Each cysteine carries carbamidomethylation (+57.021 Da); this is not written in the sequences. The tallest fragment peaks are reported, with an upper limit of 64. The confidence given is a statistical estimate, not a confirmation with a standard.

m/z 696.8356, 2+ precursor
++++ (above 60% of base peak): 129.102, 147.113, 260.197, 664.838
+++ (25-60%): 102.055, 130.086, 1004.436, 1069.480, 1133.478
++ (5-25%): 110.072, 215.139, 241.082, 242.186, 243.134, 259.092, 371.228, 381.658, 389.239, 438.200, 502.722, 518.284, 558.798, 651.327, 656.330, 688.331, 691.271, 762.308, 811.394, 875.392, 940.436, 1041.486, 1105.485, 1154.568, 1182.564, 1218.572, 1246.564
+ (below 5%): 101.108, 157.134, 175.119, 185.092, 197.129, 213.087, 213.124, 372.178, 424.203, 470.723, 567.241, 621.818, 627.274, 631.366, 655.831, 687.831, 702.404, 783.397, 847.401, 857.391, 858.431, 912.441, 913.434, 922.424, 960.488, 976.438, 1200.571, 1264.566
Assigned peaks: y1 +K = 147.113; y2 +L = 260.197; y3 +E = 389.239; y4 +E = 518.284; y5 +L = 631.366; y6 +A = 702.404; y8 +EQ[Deamidated] = 960.488; y9(2+) +R = 558.798; b5 = 691.271; b6 +A = 762.308; b6(2+) = 381.658; b7 +L = 875.392; b7(2+) = 438.200; b8 +E = 1004.436; b8(2+) = 502.722; b9 +E = 1133.478; b9(2+) = 567.241; b10 +L = 1246.564; y1-H2O = 129.102; y1-NH3 = 130.086; y2-H2O = 242.186; y3-H2O = 371.228; b2-CH4SO = 213.087; b5-CH4SO = 627.274; b7-CH4SO = 811.394; b8-CH4SO = 940.436; b9-CH4SO = 1069.480; b10-CH4SO = 1182.564; a7 = 847.401; a8 = 976.438; a9 = 1105.485; a10 = 1218.572; p-CH4SO(2+) = 664.838; p-H2O(2+) = 687.831; p-NH3(2+) = 688.331; int(LE-CO) = 215.139; int(EQ[Deamidated]-H2O) = 241.082; int(LE) = 243.134; int(EQ[Deamidated]) = 259.092; int(LEE) = 372.178; immonium K = 101.108; immonium E = 102.055
Assignment: M[Oxidation]EREQ[Deamidated]ALEELK - very strong, 98%
Modifications: oxidation on M1 and deamidation on Q5
Monoisotopic mass: 1391.6602 Da
Error: -2.6 ppm
Backbone bonds with an ion: 8 of 10
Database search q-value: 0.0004
Protein: Metal dependent phosphohydrolase (Cthe_0145, A3DBQ7)
Protein positions: 1-11
Taxon: Acetivibrio thermocellus
Order not shown by the fragments: M1-E2, E4-Q5

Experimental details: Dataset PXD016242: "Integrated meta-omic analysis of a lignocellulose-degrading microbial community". Recorded for this sample: organism: SEM1b microbial consortium (Ruminiclostridium thermocellum, Coprothermobacter proteolyticus, Methanothermobacter thermautotrophicus and others); material: cells from culture; medium: spruce cellulose medium; time: 13 h. Digestion was done with trypsin. Acquisition details: instrument Q Exactive, fragmentation HCD.